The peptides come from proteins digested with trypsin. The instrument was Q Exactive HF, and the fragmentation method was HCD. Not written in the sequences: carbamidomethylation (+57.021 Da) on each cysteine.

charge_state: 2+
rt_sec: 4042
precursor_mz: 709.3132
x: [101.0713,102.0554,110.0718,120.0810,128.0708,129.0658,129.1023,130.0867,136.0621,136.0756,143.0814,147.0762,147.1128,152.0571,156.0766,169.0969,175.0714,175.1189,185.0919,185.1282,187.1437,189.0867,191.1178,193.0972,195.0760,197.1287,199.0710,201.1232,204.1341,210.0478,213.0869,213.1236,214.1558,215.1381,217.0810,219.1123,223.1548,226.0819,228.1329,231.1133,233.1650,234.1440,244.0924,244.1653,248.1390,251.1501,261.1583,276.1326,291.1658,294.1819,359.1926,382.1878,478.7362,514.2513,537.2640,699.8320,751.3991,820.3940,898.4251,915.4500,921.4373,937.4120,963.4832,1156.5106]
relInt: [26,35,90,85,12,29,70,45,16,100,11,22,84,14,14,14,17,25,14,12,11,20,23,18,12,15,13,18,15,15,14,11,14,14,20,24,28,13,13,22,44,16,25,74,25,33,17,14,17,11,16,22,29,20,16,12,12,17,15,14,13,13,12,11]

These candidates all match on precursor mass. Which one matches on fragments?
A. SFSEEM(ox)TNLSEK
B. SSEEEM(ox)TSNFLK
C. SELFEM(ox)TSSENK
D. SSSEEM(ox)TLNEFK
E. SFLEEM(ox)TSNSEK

Answer: D

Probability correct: 99%
Ion assignments:
  102.0554 immonium E
  120.0810 immonium F
  129.1023 y1-H2O
  130.0867 y1-NH3
  147.0762 a2
  147.1128 y1
  175.0714 b2
  244.0924 b3-H2O
  294.1819 y2
  514.2513 y8++
  537.2640 y4
  751.3991 y6
  898.4251 y7
  963.4832 y8-CH4SO
  1156.5106 y9